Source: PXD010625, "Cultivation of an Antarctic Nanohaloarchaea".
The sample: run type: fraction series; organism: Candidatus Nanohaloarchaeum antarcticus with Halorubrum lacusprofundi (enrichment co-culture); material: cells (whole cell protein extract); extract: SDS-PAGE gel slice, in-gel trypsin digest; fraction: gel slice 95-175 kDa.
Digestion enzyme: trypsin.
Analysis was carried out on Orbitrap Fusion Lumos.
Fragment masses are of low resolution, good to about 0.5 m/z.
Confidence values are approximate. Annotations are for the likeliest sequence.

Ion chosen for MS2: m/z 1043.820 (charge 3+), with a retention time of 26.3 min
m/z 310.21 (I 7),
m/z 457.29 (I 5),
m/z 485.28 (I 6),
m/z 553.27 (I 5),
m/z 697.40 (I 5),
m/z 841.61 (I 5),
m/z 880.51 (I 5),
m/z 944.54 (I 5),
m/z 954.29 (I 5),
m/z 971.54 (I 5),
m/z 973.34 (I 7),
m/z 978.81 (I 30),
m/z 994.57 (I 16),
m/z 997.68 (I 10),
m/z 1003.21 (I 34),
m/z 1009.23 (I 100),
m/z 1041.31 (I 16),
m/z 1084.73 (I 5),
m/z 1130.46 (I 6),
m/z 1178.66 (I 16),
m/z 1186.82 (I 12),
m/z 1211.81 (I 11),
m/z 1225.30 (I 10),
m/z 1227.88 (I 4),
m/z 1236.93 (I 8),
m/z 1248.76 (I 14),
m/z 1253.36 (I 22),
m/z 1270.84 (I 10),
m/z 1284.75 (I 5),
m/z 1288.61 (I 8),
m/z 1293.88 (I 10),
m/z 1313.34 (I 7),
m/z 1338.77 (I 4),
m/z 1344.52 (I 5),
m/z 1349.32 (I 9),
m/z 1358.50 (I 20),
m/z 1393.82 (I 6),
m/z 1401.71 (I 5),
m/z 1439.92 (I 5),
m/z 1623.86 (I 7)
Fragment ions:
310.21: y2
553.27: y4
880.51: y8
1009.23: y9
1623.86: y14
954.29: y17^2
997.68: y18^2
1041.31: y19^2
1178.66: y21^2
1401.71: b25-H2O^2
Proposed peptide: (cam)-KENITMC(cam)DSSGIITEERVENGGVNEYK - 20% or KENITM(cam)C(cam)DSSGIITEERVENGGVNEYK - 10%